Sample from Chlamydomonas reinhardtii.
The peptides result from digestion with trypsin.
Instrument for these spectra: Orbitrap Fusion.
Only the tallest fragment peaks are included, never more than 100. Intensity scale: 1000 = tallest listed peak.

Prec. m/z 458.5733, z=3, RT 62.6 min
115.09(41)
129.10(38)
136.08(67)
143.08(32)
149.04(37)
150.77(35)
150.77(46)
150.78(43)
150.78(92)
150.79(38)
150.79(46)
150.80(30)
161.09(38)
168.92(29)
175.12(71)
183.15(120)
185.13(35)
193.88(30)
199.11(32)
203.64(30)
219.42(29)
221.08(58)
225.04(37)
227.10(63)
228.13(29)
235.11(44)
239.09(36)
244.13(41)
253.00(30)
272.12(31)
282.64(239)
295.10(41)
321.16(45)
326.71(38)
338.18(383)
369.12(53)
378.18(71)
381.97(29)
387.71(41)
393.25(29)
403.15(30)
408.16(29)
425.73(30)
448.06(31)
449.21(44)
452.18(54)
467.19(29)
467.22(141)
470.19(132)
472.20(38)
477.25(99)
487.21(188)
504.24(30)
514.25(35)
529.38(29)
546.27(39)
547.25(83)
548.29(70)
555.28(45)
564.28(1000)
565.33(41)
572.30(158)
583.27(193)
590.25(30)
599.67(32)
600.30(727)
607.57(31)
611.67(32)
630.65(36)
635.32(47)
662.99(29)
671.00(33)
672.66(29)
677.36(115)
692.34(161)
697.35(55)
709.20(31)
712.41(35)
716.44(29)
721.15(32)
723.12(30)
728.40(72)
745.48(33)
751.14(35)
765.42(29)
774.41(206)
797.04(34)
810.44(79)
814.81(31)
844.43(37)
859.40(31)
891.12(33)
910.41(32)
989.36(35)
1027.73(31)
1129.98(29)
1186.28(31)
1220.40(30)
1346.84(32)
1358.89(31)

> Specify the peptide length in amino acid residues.
The peptide is 11 residues long.

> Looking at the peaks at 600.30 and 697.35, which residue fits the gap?
That is a gap of 97.05, so it matches proline (P) (residue mass 97.05).

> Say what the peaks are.
y4 564.28
b5 600.30
y2 338.18
y4^2+ 282.64
y6 774.41
b5-17 583.27
b4 487.21
a5 572.30
y3 467.22
b4-17 470.19
y5 677.36
y4-17 547.25
b7 810.44
y1 175.12
Y immonium 136.08
b2-17 227.10
b6 697.35
y2-17 321.16
y3-18 449.21
b4-18^2+ 235.11
b2 244.13
y6^2+ 387.71
y4-18 546.27
internal DENI 472.20
internal NI 228.13

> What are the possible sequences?
KDENIPLPEYR [secure]

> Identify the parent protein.
30S ribosomal protein 3, chloroplastic (CHLRE_02g083950v5, A8I8A3), residues 194 to 204.